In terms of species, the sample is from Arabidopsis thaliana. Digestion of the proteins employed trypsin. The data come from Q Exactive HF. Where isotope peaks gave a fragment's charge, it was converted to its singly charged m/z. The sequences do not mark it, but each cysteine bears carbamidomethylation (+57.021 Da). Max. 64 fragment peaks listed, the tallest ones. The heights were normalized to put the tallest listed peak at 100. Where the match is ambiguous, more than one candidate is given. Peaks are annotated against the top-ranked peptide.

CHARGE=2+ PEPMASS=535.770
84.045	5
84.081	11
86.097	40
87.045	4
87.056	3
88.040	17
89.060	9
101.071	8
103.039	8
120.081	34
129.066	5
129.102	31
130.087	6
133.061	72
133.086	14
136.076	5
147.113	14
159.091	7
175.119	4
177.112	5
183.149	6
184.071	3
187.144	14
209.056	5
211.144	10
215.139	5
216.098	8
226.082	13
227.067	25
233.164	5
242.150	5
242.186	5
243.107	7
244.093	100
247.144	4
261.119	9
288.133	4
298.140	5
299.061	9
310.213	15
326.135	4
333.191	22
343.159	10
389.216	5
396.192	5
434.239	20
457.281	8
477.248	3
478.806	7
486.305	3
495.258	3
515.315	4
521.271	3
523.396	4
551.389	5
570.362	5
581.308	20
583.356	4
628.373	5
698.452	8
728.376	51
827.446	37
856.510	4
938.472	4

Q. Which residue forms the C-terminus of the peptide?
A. K, lysine.

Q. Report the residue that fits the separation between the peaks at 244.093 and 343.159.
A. Delta = 99.066; match: valine (V) (residue mass 99.068).

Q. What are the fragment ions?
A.
| m/z | ion |
|---|---|
| 147.113 | y1 +K |
| 333.191 | y2 +W |
| 434.239 | y3 +T |
| 581.308 | y4 +F |
| 728.376 | y5 +F |
| 827.446 | y6 +V |
| 244.093 | b2 +DQ |
| 343.159 | b3 +V |
| 129.102 | y1-H2O |
| 130.087 | y1-NH3 |
| 938.472 | y7-NH3 |
| 226.082 | b2-H2O |
| 227.067 | b2-NH3 |
| 326.135 | b3-NH3 |
| 88.040 | a1 |
| 216.098 | a2 |
| 247.144 | int(VF) |
| 288.133 | int(TW) |
| 396.192 | int(FFT) |
| 495.258 | int(VFFT) |
| 84.045 | imm(Q-NH3) |
| 84.081 | imm(K-NH3) |
| 101.071 | imm(Q) |
| 120.081 | imm(F) |
| 159.091 | imm(W) |

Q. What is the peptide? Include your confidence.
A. DQVFFTWK, 0.99

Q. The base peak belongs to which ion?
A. Assignment for m/z 244.093: b2, i.e. the first 2 residues (DQ), charge 1+.